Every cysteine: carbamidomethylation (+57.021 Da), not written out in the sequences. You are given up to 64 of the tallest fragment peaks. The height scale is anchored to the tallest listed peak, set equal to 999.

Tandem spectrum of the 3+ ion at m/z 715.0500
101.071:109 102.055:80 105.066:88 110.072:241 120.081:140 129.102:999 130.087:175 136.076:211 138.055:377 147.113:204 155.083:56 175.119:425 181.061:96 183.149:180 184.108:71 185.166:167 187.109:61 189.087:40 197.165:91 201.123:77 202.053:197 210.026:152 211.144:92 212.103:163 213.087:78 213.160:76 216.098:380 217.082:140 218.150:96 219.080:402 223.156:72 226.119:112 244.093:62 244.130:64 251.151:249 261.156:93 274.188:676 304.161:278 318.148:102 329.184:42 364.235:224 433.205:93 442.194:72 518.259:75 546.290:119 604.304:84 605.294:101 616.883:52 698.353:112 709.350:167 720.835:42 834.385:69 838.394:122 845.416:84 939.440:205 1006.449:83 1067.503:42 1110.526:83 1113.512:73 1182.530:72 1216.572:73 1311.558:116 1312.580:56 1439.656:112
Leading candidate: KVILHLKEDQTEYLEER (firm, 99%)
Mods: none | Error: -1.8 ppm | Share of listed intensity explained: 29% | Backbone bonds with an ion: 12 of 16 | Measured neutral mass: 2142.128 Da | Residues whose order the peaks leave open: K1-L4, H5-L6
Fragment assignments: y1 = 175.119 | y2 = 304.161 | H immonium = 110.072 | internal-ILH = 364.235 | Y immonium = 136.076 | y7 = 939.440 | y5 = 709.350 | y6 = 838.394 | y4 = 546.290 | y10 = 1311.558 | y11 = 1439.656 | Q immonium = 101.071 | y3 = 433.205 | b2-17 = 211.144 | y13(2+) = 845.416 | E immonium = 102.055 | y9 = 1182.530 | y8 = 1067.503

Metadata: The analysed material came from Homo sapiens. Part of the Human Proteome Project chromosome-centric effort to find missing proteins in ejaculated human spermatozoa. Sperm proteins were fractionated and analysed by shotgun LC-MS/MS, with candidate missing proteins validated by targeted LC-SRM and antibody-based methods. The sample: material: ejaculated spermatozoa. Peptide fragmentation: HCD.